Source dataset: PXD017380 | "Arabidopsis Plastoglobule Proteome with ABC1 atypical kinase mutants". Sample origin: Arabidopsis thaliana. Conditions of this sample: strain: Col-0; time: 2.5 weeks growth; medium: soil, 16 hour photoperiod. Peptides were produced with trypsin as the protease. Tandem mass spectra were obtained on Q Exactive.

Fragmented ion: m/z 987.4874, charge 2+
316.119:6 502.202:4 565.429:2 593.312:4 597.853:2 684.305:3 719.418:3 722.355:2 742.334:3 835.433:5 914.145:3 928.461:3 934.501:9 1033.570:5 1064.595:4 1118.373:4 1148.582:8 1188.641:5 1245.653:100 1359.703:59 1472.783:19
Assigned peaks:
593.312,y5
722.355,y6 +E
835.433,y7 +L
934.501,y8 +V
1033.570,y9 +V
1148.582,y10 +D
1245.653,y11 +P
1359.703,y12 +N
1472.783,y13 +L
316.119,b3 +AED
502.202,b4 +W
Peptide: AEDWLNPDVVLEAFEAR - 99%
Theoretical neutral mass: 1972.9531 Da; Error: +3.6 ppm; Cleavages seen: 10 of 16; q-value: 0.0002